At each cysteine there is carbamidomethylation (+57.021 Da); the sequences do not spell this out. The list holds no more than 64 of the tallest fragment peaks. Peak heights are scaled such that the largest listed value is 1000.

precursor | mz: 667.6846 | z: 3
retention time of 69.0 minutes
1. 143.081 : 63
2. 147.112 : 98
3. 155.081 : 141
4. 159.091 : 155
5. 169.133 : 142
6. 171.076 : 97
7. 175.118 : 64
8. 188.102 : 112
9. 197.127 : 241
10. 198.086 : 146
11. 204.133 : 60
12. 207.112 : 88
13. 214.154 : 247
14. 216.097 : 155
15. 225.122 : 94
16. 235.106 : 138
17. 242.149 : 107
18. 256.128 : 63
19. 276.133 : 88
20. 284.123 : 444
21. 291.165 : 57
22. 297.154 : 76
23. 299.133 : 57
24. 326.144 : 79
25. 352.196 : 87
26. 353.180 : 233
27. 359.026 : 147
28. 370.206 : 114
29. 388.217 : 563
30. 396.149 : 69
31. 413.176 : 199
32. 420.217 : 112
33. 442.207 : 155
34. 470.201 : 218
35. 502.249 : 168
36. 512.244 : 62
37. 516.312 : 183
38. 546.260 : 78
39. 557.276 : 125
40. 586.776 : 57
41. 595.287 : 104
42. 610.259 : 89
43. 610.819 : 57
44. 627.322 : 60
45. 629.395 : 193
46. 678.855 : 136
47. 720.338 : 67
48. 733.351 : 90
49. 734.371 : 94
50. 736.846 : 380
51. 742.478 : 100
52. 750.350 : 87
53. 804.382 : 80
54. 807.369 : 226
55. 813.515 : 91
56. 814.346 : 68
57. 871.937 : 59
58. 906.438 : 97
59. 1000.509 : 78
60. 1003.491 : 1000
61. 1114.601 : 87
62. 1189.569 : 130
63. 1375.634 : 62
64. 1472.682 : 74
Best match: QIQFQGGQGDEAILKPSGK (prob. 99%)
Chemical formula: C87H141N25O29; Precursor mass error: -0.4 ppm; Share of listed intensity explained: 29%; Bond coverage: 12 of 18; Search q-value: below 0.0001; From protein: Osteoclast-stimulating factor 1 (myo1eb, A0A671UE07); Residues: 894-912; Species: Sparus aurata; Stretches of unproven order: Q1-I2, F4-Q5, G6-Q8, G9-E11
Ions assigned:
147.112 → y1
204.133 → y2
291.165 → y3
388.217 → y4
516.312 → y5
629.395 → y6
742.478 → y7
813.515 → y8
1114.601 → y11
678.855 → y14^2
242.149 → b2
370.206 → b3
734.371 → y15-NH3^2
871.937 → y17-NH3^2
225.122 → b2-NH3
352.196 → b3-H2O
353.180 → b3-NH3
627.322 → b5-H2O
214.154 → a2

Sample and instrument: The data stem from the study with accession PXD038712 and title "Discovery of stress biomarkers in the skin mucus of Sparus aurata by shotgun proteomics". Taxon: Sparus aurata. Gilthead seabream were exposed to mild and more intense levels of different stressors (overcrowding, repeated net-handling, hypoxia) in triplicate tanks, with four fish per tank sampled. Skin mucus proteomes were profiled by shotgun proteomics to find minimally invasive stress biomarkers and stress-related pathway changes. Sample conditions: material: skin mucus; treatment: hypoxia. Enzyme: trypsin. Acquisition was done on Q Exactive.